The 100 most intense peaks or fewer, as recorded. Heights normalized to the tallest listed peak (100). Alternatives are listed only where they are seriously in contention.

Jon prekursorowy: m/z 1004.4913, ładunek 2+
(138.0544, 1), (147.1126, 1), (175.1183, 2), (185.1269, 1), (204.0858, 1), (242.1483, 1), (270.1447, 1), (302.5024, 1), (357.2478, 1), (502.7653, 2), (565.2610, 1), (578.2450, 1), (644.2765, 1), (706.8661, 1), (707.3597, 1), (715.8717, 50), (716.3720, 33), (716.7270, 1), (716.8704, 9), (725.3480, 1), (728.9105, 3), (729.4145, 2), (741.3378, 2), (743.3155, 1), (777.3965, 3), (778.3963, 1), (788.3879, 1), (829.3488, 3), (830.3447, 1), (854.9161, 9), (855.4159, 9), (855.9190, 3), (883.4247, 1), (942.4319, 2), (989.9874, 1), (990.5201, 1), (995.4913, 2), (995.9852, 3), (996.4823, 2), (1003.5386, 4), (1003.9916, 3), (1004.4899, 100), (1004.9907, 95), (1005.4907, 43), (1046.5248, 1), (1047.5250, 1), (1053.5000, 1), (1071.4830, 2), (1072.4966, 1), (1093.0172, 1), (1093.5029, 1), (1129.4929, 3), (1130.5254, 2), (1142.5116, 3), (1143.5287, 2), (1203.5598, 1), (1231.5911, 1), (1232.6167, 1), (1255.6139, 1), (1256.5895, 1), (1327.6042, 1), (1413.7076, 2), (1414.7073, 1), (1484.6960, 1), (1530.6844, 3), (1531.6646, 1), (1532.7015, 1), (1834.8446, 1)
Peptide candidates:
#1 IADYDPLSEARPSPYSAR [0.90]
Chemical formula: C88H134N24O30
Theoretical neutral mass: 2006.9698 Da
Precursor mass error: -0.9 ppm
Explained intensity: 86%
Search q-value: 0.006
Protein match: LIM and SH3 domain protein Lasp (A0A7M7LJ95)
Location: 197-214
Residues whose order the peaks leave open: I1-A2, Y4-D5, P6-L7, S8-E9, A10-R11, P12-A17
Assigned peaks: 175.1183 y1+; 185.1269 b2+; 502.7653 y9++; 578.2450 b5+; 706.8661 y13-H2O++; 707.3597 y13-NH3++; 715.8717 y13++; 716.3720 y13++ isotope; 716.8704 y13++ 2nd isotope; 788.3879 b7+; 854.9161 y15++; 855.4159 y15++ isotope; 855.9190 y15++ 2nd isotope; 995.4913 parent-H2O++; 995.9852 parent-H2O++ isotope; 996.4823 parent-H2O++ 2nd isotope; 1004.4899 parent++; 1004.9907 parent++ isotope; 1005.4907 parent++ 2nd isotope; 1231.5911 b11+; 1413.7076 y13-NH3+; 1414.7073 y13-NH3+ isotope

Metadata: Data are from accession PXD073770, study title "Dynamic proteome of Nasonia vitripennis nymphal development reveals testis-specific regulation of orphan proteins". Biological source: Nasonia vitripennis. Cleaved with trypsin. The spectra were recorded on Q Exactive HF.